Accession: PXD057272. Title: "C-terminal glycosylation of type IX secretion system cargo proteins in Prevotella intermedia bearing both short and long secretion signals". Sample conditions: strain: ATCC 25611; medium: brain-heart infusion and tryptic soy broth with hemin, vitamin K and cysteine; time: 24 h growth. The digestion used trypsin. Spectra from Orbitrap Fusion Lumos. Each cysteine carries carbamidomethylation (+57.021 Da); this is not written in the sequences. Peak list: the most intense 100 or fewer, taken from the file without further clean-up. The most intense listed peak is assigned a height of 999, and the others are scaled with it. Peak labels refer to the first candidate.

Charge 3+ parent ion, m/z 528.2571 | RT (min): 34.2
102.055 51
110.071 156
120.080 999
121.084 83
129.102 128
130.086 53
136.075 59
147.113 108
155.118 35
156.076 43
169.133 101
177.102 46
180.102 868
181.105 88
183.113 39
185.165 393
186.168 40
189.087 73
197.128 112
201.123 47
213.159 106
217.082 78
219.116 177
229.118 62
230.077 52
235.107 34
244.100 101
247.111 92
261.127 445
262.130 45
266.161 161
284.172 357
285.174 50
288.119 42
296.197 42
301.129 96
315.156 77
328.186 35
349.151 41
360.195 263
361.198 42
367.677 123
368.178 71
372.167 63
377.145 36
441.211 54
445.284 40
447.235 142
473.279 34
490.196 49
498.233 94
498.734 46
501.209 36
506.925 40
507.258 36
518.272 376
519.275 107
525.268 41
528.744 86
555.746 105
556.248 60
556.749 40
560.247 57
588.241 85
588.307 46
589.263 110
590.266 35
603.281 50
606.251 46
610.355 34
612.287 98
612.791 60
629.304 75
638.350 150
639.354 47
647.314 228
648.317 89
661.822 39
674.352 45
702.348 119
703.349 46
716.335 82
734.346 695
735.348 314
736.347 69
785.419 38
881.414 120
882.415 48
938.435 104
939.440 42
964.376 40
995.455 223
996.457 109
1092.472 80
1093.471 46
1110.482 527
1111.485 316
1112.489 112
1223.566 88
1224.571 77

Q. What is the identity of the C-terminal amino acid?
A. Lysine, K.

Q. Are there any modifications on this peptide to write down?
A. Yes. Modification entry: oxidation on M2.

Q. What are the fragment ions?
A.
m/z 147.113: y1 +K
m/z 284.172: y2 +H
m/z 447.235: y3 +Y
m/z 518.272: y4 +A
m/z 647.314: y5 +E
m/z 734.346: y6 +S
m/z 367.677: y6++
m/z 881.414: y7 +F
m/z 441.211: y7++
m/z 938.435: y8 +G
m/z 995.455: y9 +G
m/z 498.233: y9++
m/z 1110.482: y10 +D
m/z 555.746: y10++
m/z 1223.566: y11 +I
m/z 612.287: y11++
m/z 661.822: y12++ +V
m/z 261.127: b2 +LM[Oxidation]
m/z 360.195: b3 +V
m/z 473.279: b4 +I
m/z 588.307: b5 +D
m/z 702.348: b7 +GG
m/z 129.102: y1-H2O
m/z 130.086: y1-NH3
m/z 266.161: y2-H2O
m/z 629.304: y5-H2O
m/z 315.156: y5-H2O++
m/z 716.335: y6-H2O
m/z 1092.472: y10-H2O
m/z 603.281: y11-H2O++
m/z 197.128: b2-CH4SO
m/z 296.197: b3-CH4SO
m/z 638.350: b7-CH4SO
m/z 785.419: b8-CH4SO
m/z 445.284: a4
m/z 674.352: a7
m/z 506.925: prec-CH4SO+++
m/z 185.165: internal VI-CO
m/z 189.087: internal SE-CO
m/z 201.123: internal ID-CO
m/z 213.159: internal VI
m/z 217.082: internal SE
m/z 219.116: internal M[Oxidation]V-CO
m/z 229.118: internal ID
m/z 230.077: internal DGG
m/z 235.107: internal FS
m/z 247.111: internal M[Oxidation]V
m/z 288.119: internal SEA
m/z 301.129: internal YH
m/z 328.186: internal VID
m/z 349.151: internal GGFS
m/z 372.167: internal AYH
m/z 377.145: internal DGGF
m/z 501.209: internal EAYH
m/z 102.055: E immonium
m/z 110.071: H immonium
m/z 120.080: F immonium
m/z 136.075: Y immonium
m/z 121.084: F immonium iso1
m/z 186.168: internal VI-CO iso1
m/z 262.130: b2 iso1
m/z 285.174: y2 iso1
m/z 361.198: b3 iso1
m/z 368.178: y6++ iso1
m/z 498.734: y9++ iso1
m/z 507.258: prec-CH4SO+++ iso1
m/z 519.275: y4 iso1
m/z 556.248: y10++ iso1
m/z 556.749: y10++ iso2
m/z 612.791: y11++ iso1
m/z 639.354: b7-CH4SO iso1
m/z 648.317: y5 iso1
m/z 703.349: b7 iso1
m/z 735.348: y6 iso1
m/z 736.347: y6 iso2
m/z 882.415: y7 iso1
m/z 939.440: y8 iso1
m/z 996.457: y9 iso1
m/z 1093.471: y10-H2O iso1
m/z 1111.485: y10 iso1
m/z 1112.489: y10 iso2
m/z 1224.571: y11 iso1

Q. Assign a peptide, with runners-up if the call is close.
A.
  LM[Oxidation]VIDGGFSEAYHK	firm